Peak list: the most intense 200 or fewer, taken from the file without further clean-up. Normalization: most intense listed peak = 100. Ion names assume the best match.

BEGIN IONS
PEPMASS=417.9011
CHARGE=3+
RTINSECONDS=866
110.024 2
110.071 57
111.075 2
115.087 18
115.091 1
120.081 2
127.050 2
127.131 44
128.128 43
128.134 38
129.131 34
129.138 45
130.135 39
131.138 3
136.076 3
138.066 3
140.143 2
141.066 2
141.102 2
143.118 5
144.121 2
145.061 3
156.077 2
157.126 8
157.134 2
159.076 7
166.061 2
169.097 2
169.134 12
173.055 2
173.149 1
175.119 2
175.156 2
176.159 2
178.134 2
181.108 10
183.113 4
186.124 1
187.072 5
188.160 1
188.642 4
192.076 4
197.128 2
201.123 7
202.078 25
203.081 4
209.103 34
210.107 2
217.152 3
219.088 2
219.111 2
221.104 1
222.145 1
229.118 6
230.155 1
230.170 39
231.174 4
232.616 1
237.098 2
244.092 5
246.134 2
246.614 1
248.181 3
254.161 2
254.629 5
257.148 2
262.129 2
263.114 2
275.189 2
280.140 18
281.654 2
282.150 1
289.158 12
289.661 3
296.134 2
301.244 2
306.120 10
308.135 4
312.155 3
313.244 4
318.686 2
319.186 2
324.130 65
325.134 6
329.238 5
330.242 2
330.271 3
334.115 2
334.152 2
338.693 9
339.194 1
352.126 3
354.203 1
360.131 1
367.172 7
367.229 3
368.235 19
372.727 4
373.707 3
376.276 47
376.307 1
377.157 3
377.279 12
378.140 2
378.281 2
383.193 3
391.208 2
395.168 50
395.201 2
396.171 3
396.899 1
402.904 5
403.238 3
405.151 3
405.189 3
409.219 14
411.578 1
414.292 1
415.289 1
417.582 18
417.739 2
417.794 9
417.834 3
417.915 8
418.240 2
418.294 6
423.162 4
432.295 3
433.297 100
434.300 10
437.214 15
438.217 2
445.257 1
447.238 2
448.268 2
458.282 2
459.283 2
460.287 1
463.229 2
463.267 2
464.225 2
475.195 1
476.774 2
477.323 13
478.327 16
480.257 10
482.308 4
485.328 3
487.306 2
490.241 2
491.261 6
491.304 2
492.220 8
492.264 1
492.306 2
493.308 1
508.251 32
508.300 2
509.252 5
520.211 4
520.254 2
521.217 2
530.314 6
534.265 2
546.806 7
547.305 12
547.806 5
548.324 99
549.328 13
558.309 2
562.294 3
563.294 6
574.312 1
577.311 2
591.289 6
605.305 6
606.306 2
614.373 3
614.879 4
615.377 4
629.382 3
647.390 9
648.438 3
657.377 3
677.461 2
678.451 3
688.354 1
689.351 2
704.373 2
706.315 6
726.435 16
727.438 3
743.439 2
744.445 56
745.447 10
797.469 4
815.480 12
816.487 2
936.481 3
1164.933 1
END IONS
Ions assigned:
433.297 → y2
548.324 → y3
324.130 → int(DAH)
110.071 → imm(H)
744.445 → y5
395.168 → int(DAHA)
376.276 → y1
129.138 → reporter
127.131 → reporter
128.128 → reporter
230.170 → whole tag
130.135 → reporter
128.134 → reporter
209.103 → int(AH)
129.131 → reporter
508.251 → b5
280.140 → int(AHA)
726.435 → y5-H2O
437.214 → b4
409.219 → a4
549.328 → y3 13C
169.134 → int(PV-CO)
815.480 → y6
377.279 → y1 13C
434.300 → y2 13C
181.108 → int(AH-CO)
745.447 → y5 13C
480.257 → a5
647.390 → y4
201.123 → a2
159.076 → int(DA-CO)
530.314 → y3-H2O
605.305 → b6
325.134 → int(DAH) 13C
229.118 → b2
187.072 → int(DA)
509.252 → b5 13C
254.629 → b5++
188.642 → y1++
372.727 → y5++
231.174 → whole tag 13C
797.469 → y6-H2O
217.152 → y2++
396.171 → int(DAHA) 13C
312.155 → int(PVD)
383.193 → int(APVD)
629.382 → y4-H2O
131.138 → reporter
145.061 → int(DG-CO)
727.438 → y5-H2O 13C
490.241 → b5-H2O
378.281 → y1 13C2
169.097 → int(AP)
197.128 → int(PV)
704.373 → b7
606.306 → b6 13C
438.217 → b4 13C
816.487 → y6 13C
476.774 → y7++
111.075 → imm(H) 13C
210.107 → int(AH) 13C
219.111 → b4++
577.311 → a6
141.102 → int(AP-CO)
173.055 → int(DG)
415.289 → y2-H2O
Best candidate: IDAHAPVDGK[TMT6plex] (0.99)
Chemical formula: C52[13C]4H91N14[15N]O17 | Mass error: -0.6 ppm | Matched intensity: 70% | Bond coverage: 8 of 9 | Residues whose order the peaks leave open: I1-D2

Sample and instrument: The sample was obtained from Chryseobacterium sp. P567. Protease: trypsin. Peptides were fragmented with HCD and the spectra were recorded on Orbitrap Exploris 480.